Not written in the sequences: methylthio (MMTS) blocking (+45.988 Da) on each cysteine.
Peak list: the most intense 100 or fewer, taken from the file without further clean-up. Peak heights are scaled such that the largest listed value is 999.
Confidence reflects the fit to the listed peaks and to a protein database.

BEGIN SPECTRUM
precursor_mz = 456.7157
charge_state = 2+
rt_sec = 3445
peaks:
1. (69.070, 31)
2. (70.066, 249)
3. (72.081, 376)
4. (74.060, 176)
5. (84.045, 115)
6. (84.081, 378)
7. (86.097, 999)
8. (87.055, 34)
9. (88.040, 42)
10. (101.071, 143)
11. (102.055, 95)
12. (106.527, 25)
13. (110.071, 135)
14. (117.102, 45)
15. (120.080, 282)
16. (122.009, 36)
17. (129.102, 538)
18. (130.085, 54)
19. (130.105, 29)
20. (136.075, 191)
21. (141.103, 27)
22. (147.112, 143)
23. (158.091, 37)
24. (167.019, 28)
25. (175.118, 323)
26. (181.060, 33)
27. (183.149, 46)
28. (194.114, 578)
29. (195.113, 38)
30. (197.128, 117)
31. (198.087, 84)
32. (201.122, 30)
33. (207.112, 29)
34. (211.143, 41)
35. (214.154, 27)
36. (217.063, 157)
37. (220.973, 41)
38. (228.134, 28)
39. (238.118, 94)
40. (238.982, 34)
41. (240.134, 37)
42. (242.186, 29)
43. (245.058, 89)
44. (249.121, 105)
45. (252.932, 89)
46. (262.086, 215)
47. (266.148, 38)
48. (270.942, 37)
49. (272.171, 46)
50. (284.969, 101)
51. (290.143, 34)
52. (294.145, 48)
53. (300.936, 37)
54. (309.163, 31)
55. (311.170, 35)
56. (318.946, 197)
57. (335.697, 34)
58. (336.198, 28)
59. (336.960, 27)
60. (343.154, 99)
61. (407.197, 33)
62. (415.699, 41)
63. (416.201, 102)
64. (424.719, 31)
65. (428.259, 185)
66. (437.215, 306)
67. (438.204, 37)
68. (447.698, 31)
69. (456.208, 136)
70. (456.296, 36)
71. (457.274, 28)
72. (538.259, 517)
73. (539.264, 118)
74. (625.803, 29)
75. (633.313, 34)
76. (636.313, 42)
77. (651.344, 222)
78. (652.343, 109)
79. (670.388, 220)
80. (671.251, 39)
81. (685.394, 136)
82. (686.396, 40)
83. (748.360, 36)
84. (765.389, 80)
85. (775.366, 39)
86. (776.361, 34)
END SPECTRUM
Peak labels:
mz,ion
175.118,y1
290.143,y2
437.215,y3
538.259,y4
651.344,y5
765.389,y6
262.086,b2
158.091,y1-NH3
748.360,y6-NH3
198.087,b2-CH4SO
245.058,b2-NH3
311.170,b3-CH4SO
74.060,imm T
86.097,imm L/I
87.055,imm N
88.040,imm D
120.080,imm F
539.264,y4 isotope
652.343,y5 isotope
Candidates:
- M[Oxidation]NLTFDR	99%
Formula: C38H61N11O13S
Calculated monoisotopic mass: 911.4171 Da
Error: -0.3 ppm
Bond coverage: 6 of 6
Protein match: Aromatic amino acid aminotransferase 2 (ARO9, P38840)
Position in protein: 187-193
Order not shown by the fragments: none

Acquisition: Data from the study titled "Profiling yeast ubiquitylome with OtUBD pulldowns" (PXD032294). Sample source (organism): Saccharomyces cerevisiae. Sample details: material: whole cell lysate, affinity pulldown eluate; medium: YPD; time: mid-exponential phase. Proteins were cut into peptides with trypsin. Spectra from Q Exactive.